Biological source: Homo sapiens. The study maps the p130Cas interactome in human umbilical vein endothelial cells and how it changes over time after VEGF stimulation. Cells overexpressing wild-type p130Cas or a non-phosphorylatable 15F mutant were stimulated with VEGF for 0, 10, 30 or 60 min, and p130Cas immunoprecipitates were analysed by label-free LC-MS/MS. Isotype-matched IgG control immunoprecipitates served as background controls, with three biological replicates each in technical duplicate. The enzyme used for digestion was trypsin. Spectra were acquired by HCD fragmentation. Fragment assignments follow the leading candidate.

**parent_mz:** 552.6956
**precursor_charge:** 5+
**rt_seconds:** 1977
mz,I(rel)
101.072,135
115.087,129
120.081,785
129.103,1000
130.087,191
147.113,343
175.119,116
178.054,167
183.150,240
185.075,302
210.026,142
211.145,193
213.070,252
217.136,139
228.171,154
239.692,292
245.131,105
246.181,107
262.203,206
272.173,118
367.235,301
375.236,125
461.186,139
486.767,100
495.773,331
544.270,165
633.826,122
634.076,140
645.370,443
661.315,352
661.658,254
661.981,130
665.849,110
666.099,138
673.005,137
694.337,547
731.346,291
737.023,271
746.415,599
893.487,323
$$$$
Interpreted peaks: 147.113 is y1, 246.181 is y2, 661.315 is y16(3+), 694.337 is y17(3+), 737.023 is y18(3+), 228.171 is b2, 129.103 is y1-H2O, 130.087 is y1-NH3, 211.145 is b2-NH3, 101.072 is immonium Q
What it could be:
1. VKPLLQVSRQEEEMM(ox)AKEEELVK, low, 50%
2. VKPLLQVSRQEEEM(ox)MAKEEELVK, low, 40%
Localization is not certain.
Protein: Myosin-9 (MYH9, P35579); Neutral mass: 2758.442 Da